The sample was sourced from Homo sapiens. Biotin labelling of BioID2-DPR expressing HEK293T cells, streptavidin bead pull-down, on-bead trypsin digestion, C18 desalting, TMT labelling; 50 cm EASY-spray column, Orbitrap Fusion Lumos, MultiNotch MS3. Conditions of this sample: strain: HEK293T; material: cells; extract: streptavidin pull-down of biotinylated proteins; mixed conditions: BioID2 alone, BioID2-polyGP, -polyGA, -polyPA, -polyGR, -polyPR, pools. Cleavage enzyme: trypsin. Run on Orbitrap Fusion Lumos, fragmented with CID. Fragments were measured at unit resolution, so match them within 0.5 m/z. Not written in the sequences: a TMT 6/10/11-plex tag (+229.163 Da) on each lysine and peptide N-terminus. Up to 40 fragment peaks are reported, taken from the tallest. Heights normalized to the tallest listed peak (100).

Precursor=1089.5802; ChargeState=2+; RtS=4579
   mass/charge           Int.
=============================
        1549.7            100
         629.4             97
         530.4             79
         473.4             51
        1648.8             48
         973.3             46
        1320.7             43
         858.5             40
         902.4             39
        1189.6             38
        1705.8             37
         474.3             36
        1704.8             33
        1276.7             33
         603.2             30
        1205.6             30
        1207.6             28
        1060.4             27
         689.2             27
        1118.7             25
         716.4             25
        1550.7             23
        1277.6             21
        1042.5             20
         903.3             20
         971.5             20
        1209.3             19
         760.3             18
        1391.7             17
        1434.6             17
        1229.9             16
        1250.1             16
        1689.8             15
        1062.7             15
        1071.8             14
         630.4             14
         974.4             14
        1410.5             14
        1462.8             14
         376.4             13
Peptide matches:
* EDELWASFLNDVGPK	0.99
Mods: only the fixed ones; Error: +2.2 ppm; Share of listed intensity explained: 80%; Cleavages seen: 13 of 14; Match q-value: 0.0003; Protein match: Craniofacial development protein 1 (CFDP1, Q9UEE9); Residues: 110-124; Neutral mass: 2177.146 Da; Residues whose order the peaks leave open: E1-D2
Peak identities: 1549.7 (b11); 629.4 (y4); 530.4 (y3); 473.4 (y2); 1648.8 (b12); 973.3 (b6); 1320.7 (b9); 858.5 (y6); 902.4 (b5); 1189.6 (b8-H2O); 1704.8 (y13); 1276.7 (y10); 603.2 (b3); 1205.6 (y9); 1207.6 (b8); 1060.4 (b7); 1118.7 (y8); 716.4 (b4); 1550.7 (b11 isotope); 1277.6 (y10 isotope); 1042.5 (b7-H2O); 903.3 (b5 isotope); 971.5 (y7); 1434.6 (b10); 630.4 (y4 isotope); 974.4 (b6 isotope); 1462.8 (y11); 376.4 (y1)